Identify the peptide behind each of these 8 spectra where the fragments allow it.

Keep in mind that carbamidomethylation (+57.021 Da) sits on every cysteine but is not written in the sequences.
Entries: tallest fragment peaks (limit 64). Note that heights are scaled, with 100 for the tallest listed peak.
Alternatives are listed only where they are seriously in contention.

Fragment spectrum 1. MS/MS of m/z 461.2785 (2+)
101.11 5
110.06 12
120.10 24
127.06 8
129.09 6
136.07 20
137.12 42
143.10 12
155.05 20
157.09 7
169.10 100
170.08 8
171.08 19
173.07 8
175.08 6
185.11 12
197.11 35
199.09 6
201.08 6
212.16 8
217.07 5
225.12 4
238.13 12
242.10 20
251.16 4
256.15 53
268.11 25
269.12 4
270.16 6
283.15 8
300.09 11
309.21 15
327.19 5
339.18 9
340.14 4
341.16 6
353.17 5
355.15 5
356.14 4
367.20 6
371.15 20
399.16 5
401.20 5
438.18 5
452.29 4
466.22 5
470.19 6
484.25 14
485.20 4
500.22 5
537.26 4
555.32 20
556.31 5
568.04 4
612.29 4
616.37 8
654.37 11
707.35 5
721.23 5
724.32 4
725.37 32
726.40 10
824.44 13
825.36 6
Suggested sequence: PVAVALDTK(+8)
Confidence: 99%
Theoretical neutral mass: 920.5422 Da
Cleavages seen: 8 of 8
From protein: Pyruvate kinase PKM (PKM, P14618)
Species: Homo sapiens
Annotated peaks: 155.05 (y1); 256.15 (y2); 371.15 (y3); 484.25 (y4); 555.32 (y5); 654.37 (y6); 725.37 (y7); 824.44 (y8); 197.11 (b2); 268.11 (b3); 367.20 (b4); 438.18 (b5); 137.12 (y1-H2O); 238.13 (y2-H2O); 353.17 (y3-H2O); 466.22 (y4-H2O); 537.26 (y5-H2O); 707.35 (y7-H2O); 169.10 (a2); 339.18 (a4); 452.29 (precursor-H2O²⁺); 485.20 (y4 M+1); 556.31 (y5 M+1); 726.40 (y7 M+1); 825.36 (y8 M+1)

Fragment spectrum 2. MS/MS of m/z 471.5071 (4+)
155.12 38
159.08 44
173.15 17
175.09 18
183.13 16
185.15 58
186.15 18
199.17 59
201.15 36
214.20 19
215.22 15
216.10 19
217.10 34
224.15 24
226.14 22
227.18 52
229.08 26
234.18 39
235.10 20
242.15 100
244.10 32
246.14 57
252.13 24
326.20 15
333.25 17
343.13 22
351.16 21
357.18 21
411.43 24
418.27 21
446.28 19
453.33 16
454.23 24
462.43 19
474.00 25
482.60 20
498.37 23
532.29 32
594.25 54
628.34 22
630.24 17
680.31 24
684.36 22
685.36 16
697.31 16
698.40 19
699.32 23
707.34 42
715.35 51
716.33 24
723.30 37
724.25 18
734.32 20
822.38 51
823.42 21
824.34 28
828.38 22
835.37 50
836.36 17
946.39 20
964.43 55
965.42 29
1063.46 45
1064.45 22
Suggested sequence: IDK(+8)VNEIVETNR(+10)PDSK(+8)
Confidence: 99%
Theoretical neutral mass: 1882.0006 Da
Cleavages seen: 11 of 15
From protein: 26S proteasome non-ATPase regulatory subunit 6 (PSMD6, Q15008)
Species: Homo sapiens
Annotated peaks: 155.12 (y1); 242.15 (y2); 357.18 (y3); 454.23 (y4); 734.32 (y6); 835.37 (y7); 418.27 (y7²⁺); 964.43 (y8); 482.60 (y8²⁺); 1063.46 (y9); 532.29 (y9²⁺); 828.38 (y14²⁺); 229.08 (b2); 183.13 (b3²⁺); 707.34 (b6); 715.35 (b12²⁺); 224.15 (y2-H2O); 946.39 (y8-H2O); 446.28 (b4-H2O); 201.15 (a2); 836.36 (y7 M+1); 965.42 (y8 M+1); 1064.45 (y9 M+1)

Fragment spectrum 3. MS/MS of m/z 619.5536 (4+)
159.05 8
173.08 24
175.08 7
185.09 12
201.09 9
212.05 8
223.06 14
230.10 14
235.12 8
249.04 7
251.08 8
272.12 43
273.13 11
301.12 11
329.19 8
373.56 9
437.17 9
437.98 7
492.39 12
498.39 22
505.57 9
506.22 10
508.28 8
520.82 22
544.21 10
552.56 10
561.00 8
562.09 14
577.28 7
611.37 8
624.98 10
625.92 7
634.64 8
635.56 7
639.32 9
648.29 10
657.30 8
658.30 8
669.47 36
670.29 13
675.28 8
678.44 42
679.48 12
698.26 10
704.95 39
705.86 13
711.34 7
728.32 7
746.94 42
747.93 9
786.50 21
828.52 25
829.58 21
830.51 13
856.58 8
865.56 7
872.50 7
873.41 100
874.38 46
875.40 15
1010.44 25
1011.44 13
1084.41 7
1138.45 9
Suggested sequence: TQSSASLAASYAAQQHPQAAASYR(+10)
Confidence: 99%
Theoretical neutral mass: 2474.1814 Da
Cleavages seen: 14 of 23
From protein: RNA-binding protein 14 (RBM14, Q96PK6)
Species: Homo sapiens
Annotated peaks: 185.09 (y1); 175.08 (y2²⁺); 506.22 (y4); 577.28 (y5); 648.29 (y6); 873.41 (y8); 437.17 (y8²⁺); 1010.44 (y9); 704.95 (y13²⁺); 786.50 (y14²⁺); 865.56 (y16²⁺); 230.10 (b2); 159.05 (b3²⁺); 562.09 (b6); 675.28 (b7); 212.05 (b2-H2O); 544.21 (b6-H2O); 657.30 (b7-H2O); 728.32 (b8-H2O); 669.47 (y12²⁺ or b14²⁺); 1138.45 (y10 or b12); 874.38 (y8 M+1); 1011.44 (y9 M+1)

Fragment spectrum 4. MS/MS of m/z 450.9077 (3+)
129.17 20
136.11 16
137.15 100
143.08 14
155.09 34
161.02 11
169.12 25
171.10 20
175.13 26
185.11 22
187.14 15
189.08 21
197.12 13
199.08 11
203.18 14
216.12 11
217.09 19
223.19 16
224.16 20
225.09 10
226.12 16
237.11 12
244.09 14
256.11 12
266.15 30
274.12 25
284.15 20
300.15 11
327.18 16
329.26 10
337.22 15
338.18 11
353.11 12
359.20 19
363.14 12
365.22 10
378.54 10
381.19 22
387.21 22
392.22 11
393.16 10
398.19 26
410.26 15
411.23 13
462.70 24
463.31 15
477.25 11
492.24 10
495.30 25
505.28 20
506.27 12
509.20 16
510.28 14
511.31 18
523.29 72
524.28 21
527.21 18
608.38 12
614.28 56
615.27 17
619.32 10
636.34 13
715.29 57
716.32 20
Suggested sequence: K(+8)SEGLITSENEK(+8)
Confidence: 99%
Theoretical neutral mass: 1349.7009 Da
Cleavages seen: 10 of 11
From protein: Tyrosine-protein phosphatase non-receptor type 12 (PTPN12, Q05209)
Species: Homo sapiens
Annotated peaks: 155.09 (y1); 284.15 (y2); 398.19 (y3); 527.21 (y4); 614.28 (y5); 715.29 (y6); 224.16 (b2); 353.11 (b3); 410.26 (b4); 523.29 (b5); 636.34 (b6); 477.25 (b9²⁺); 137.15 (y1-H2O); 266.15 (y2-H2O); 381.19 (y3-NH3); 509.20 (y4-H2O); 392.22 (b4-H2O); 505.28 (b5-H2O); 524.28 (b5 M+1); 615.27 (y5 M+1); 716.32 (y6 M+1)

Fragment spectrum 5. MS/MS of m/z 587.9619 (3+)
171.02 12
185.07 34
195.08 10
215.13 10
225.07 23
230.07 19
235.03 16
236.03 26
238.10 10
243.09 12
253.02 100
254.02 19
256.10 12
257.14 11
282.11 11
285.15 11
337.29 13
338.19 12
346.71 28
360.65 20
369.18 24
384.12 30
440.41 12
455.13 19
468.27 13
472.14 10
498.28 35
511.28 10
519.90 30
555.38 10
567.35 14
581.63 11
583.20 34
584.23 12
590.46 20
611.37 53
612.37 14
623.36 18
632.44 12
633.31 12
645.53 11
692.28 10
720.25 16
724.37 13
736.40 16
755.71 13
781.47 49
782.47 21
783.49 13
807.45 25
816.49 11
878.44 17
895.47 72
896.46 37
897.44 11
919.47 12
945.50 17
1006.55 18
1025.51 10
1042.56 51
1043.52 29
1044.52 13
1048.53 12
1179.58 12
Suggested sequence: DHMAQHFNGLLEIAR(+10)
Confidence: 99%
Theoretical neutral mass: 1760.8656 Da
Cleavages seen: 13 of 14
From protein: Transportin-3 (TNPO3, Q9Y5L0)
Species: Homo sapiens
Annotated peaks: 185.07 (y1); 256.10 (y2); 369.18 (y3); 498.28 (y4); 611.37 (y5); 724.37 (y6); 781.47 (y7); 895.47 (y8); 1042.56 (y9); 1179.58 (y10); 590.46 (y10²⁺); 755.71 (y13²⁺); 253.02 (b2); 384.12 (b3); 455.13 (b4); 583.20 (b5); 720.25 (b6); 360.65 (b6²⁺); 519.90 (b9²⁺); 238.10 (y2-H2O); 878.44 (y8-NH3); 1025.51 (y9-NH3); 235.03 (b2-H2O); 567.35 (b10-H2O²⁺); 225.07 (a2); 692.28 (a6); 584.23 (b5 M+1); 612.37 (y5 M+1); 782.47 (y7 M+1); 896.46 (y8 M+1); 1043.52 (y9 M+1)

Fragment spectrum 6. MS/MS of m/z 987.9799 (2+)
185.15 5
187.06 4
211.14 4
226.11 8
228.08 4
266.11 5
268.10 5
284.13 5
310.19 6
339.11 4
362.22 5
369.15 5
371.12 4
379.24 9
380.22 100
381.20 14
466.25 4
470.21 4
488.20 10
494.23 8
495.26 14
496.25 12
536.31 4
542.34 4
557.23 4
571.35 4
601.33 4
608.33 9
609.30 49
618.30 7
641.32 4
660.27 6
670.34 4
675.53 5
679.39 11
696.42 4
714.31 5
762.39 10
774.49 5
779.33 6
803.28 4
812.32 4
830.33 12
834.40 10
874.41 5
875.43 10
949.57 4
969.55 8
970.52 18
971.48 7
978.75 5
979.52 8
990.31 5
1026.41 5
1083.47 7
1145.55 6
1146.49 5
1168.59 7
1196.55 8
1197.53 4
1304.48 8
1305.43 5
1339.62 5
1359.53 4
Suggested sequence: unknown

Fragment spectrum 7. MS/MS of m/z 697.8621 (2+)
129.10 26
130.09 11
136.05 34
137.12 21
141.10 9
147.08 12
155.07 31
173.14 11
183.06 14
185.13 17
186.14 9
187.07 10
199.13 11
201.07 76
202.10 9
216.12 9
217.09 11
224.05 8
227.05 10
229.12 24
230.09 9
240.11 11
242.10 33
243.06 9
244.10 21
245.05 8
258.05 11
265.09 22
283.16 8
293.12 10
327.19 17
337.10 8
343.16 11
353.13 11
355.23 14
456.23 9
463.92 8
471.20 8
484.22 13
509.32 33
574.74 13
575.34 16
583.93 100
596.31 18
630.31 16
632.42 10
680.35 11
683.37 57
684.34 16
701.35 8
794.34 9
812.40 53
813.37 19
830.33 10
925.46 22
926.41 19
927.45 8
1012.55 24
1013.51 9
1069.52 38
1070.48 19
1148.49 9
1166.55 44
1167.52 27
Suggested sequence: VEPGSLESSPGLGR(+10)
Confidence: 99%
Theoretical neutral mass: 1393.7077 Da
Cleavages seen: 11 of 13
From protein: La-related protein 4B (LARP4B, Q92615)
Species: Homo sapiens
Annotated peaks: 185.13 (y1); 242.10 (y2); 355.23 (y3); 509.32 (y5); 596.31 (y6); 683.37 (y7); 812.40 (y8); 925.46 (y9); 1012.55 (y10); 1069.52 (y11); 1166.55 (y12); 583.93 (y12²⁺); 229.12 (b2); 224.05 (y2-H2O); 337.10 (y3-H2O); 201.07 (a2); 684.34 (y7 M+1); 813.37 (y8 M+1); 1013.51 (y10 M+1); 1070.48 (y11 M+1); 1167.52 (y12 M+1)

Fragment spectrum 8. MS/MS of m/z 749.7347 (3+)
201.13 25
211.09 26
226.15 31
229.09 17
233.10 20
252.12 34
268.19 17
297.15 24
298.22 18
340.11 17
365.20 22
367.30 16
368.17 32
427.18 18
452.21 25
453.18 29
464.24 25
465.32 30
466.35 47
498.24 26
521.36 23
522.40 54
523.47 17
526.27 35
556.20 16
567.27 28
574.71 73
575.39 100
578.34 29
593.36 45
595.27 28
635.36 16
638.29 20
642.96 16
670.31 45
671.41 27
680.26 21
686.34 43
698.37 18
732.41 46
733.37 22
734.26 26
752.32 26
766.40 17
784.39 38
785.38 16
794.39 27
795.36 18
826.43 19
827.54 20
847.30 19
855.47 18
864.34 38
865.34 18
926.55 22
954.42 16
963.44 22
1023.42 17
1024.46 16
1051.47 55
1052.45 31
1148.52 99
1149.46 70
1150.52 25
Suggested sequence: INHSNNAIVK(+8)PPEMTPQAAAK(+8)
Confidence: 99%
Theoretical neutral mass: 2246.1812 Da
Cleavages seen: 12 of 20
From protein: Splicing regulatory glutamine/lysine-rich protein 1 (SREK1, Q8WXA9)
Species: Homo sapiens
Annotated peaks: 226.15 (y2); 297.15 (y3); 368.17 (y4); 593.36 (y6); 954.42 (y9); 1051.47 (y10); 526.27 (y10²⁺); 1148.52 (y11); 574.71 (y11²⁺); 642.96 (y12²⁺); 784.39 (y15²⁺); 365.20 (b3); 452.21 (b4); 680.26 (b6); 864.34 (b8); 963.44 (b9); 211.09 (b2-NH3); 734.26 (b7-NH3); 638.29 (b12-H2O²⁺); 865.34 (b8 M+1); 1052.45 (y10 M+1); 1149.46 (y11 M+1)

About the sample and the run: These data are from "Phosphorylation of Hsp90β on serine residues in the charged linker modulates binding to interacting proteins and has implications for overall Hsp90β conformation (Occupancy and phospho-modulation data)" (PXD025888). Taxon: Homo sapiens. Instrument = Orbitrap Fusion. Expect fragment mass errors of up to 0.5 m/z.